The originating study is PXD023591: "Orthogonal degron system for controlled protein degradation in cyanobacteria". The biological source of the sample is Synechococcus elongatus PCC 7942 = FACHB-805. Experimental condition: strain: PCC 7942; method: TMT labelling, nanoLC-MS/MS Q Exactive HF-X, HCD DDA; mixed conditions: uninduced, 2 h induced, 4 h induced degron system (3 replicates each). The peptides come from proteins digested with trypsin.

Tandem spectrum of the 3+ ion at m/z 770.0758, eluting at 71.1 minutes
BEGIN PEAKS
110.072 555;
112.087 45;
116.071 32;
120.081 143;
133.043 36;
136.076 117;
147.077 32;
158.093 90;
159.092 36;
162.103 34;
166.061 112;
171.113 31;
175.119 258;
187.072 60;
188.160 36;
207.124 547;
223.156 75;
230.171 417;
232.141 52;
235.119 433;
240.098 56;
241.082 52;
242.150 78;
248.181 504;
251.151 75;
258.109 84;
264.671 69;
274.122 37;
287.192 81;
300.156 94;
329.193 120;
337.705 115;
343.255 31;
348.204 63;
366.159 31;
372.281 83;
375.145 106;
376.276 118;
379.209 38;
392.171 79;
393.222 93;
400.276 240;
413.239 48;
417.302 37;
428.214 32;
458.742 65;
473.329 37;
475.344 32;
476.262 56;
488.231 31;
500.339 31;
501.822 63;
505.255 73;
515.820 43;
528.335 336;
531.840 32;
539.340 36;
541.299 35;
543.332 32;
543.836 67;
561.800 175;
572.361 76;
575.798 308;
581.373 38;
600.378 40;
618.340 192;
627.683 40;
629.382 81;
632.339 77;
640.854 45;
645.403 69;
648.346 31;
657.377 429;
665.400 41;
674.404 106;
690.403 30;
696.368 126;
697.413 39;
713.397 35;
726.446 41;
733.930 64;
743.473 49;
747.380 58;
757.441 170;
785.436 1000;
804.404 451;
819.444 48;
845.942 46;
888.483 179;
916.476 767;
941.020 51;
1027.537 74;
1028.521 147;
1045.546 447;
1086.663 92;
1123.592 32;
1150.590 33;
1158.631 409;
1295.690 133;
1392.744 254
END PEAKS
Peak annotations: 175.119 (y1 +R), 232.141 (y2 +G), 392.171 (y3 +C[Carbamidomethyl]), 505.255 (y4 +L), 618.340 (y5 +I), 747.380 (y6 +E), 804.404 (y7 +G), 1045.546 (y9 +QI), 1158.631 (y10 +L), 1295.690 (y11 +H), 648.346 (y11²⁺), 1392.744 (y12 +P), 287.192 (b1 +[TMT6plex]-G), 400.276 (b2 +I), 528.335 (b3 +Q), 657.377 (b4 +E), 785.436 (b5 +Q), 916.476 (b6 +M), 1150.590 (b8 +PH), 575.798 (b8²⁺), 632.339 (b9²⁺ +L), 696.368 (b10²⁺ +Q), 845.942 (b13²⁺ +IGE), 158.093 (y1-NH3), 375.145 (y3-NH3), 488.231 (y4-NH3), 1027.537 (y9-H2O), 1028.521 (y9-NH3), 372.281 (a2), 500.339 (a3), 629.382 (a4), 757.441 (a5), 888.483 (a6), 171.113 (internal-IG), 187.072 (internal-GE), 207.124 (internal-PH-CO), 223.156 (internal-HL-CO), 235.119 (internal-PH), 240.098 (internal-QE-H2O), 242.150 (internal-IQ), 251.151 (internal-HL), 258.109 (internal-QE), 274.122 (internal-LC[Carbamidomethyl]), 300.156 (internal-IGE), 348.204 (internal-PHL), 366.159 (internal-MPH), 379.209 (internal-HLQ), 413.239 (internal-IGEI), 428.214 (internal-QIGE), 476.262 (internal-PHLQ), 110.072 (immonium H), 112.087 (immonium R-NH3), 133.043 (immonium C(cam)), 230.171 (cleaved tag)
Ranked matches: {"[TMT6plex]-GIQEQMPHLQIGEILC[Carbamidomethyl]GR": "99%"}
Formula: C96[13C]4H167N28[15N]O29S2
Monoisotopic mass: 2307.2030 Da
Intensity explained: 75%
Neutral mass: 2307.206 Da
Order taken from the database: none